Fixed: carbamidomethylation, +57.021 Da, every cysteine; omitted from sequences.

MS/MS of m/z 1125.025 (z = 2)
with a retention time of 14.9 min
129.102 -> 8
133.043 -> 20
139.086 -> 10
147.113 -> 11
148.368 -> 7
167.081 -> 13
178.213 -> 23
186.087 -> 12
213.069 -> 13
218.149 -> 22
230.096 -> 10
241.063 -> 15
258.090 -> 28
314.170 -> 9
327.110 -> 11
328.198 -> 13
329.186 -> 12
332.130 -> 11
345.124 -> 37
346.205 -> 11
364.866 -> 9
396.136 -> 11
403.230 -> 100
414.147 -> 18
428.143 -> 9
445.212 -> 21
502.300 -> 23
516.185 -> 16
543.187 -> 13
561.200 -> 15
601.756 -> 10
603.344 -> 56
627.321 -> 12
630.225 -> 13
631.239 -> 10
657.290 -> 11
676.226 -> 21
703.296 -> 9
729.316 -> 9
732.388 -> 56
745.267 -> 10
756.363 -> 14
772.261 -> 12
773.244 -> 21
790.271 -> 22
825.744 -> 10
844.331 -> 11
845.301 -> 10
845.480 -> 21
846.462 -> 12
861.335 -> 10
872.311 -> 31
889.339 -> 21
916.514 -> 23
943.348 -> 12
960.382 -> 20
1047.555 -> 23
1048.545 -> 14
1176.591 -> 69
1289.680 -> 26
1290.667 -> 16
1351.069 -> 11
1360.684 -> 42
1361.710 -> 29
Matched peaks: 147.113 = y1, 218.149 = y2, 346.205 = y3, 403.230 = y4, 502.300 = y5, 603.344 = y6, 732.388 = y7, 845.480 = y8, 916.514 = y9, 1047.555 = y10, 1176.591 = y11, 1289.680 = y12, 258.090 = b2, 345.124 = b3, 561.200 = b5, 676.226 = b6, 790.271 = b7, 889.339 = b8, 960.382 = b9, 129.102 = y1-H2O, 328.198 = y3-H2O, 329.186 = y3-NH3, 327.110 = b3-H2O, 414.147 = b4-H2O, 543.187 = b5-H2O, 772.261 = b7-H2O, 773.244 = b7-NH3, 872.311 = b8-NH3, 943.348 = b9-NH3, 133.043 = a1, 230.096 = a2, 186.087 = GQ internal, 314.170 = AIE internal, 332.130 = EMA internal, 445.212 = AIEM internal
First choice: CPSSEDNVAIEMAIETVGQAK
Match probability: 99%
Other possibilities: none
Modifications: only the fixed ones
Molecular formula: C92H153N25O36S2
Explained intensity: 68%
Bonds covered: 18 of 20
Precursor neutral mass: 2248.035 Da

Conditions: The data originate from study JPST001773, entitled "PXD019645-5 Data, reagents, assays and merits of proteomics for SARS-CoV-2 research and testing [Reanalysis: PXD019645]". Deep-scale proteomes of cell line models used in SARS-CoV-2 research (Calu-3, Caco-2, ACE2-transfected A549, Vero E6) and proteome changes upon viral infection of Vero E6 cells, reanalysed here. The sample was digested using trypsin. Note that the instrument was Orbitrap Fusion Lumos.